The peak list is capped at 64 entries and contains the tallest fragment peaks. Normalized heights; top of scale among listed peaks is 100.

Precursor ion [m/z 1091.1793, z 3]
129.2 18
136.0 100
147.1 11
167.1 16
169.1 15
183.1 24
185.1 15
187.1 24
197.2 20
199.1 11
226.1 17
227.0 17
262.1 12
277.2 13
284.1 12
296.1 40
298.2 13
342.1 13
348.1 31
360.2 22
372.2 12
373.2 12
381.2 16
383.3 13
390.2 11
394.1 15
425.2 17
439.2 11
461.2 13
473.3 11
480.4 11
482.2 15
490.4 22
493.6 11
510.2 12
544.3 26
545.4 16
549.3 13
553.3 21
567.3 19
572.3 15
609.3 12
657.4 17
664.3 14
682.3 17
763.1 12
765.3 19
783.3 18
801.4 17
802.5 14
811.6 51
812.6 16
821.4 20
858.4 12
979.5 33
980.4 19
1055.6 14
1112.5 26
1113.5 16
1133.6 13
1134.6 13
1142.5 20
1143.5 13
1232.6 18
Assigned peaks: 147.1 is y1, 262.1 is y2, 390.2 is y3, 821.4 is y7, 1055.6 is y9, 1112.5 is y10, 811.6 is y15²⁺, 394.1 is b3, 129.2 is y1-H2O, 372.2 is y3-H2O, 373.2 is y3-NH3, 167.1 is b2-H3PO4, 296.1 is b3-H3PO4, 425.2 is b4-H3PO4, 482.2 is b5-H3PO4, 553.3 is b6-H3PO4, 682.3 is b7-H3PO4, 783.3 is b8-H3PO4, 979.5 is b10-H3PO4, 1142.5 is b11-H3PO4, 136.0 is immonium Y, 1113.5 is y10+i, 1143.5 is b11-H3PO4+i
Possible sequences:
#1 S[+79.9663]PEEGAETPVYLALLPPDAEGPHGQFVQDK	0.90
#2 SPEEGAET[+79.9663]PVYLALLPPDAEGPHGQFVQDK	0.05
Localization is not certain.
Mods: phosphorylation on S1
Chemical formula: C143H216N35O51P
Explained intensity: 45%
Bond coverage: 8 of 29
Source protein: Carbonyl reductase [NADPH] 1 (Cbr1, P48758)
Taxon: Mus musculus
Observed mass: 3270.516 Da

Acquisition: The sample under study is from Mus musculus. The instrument was Orbitrap Fusion Lumos. The fragment scans are low resolution (about ±0.5 m/z).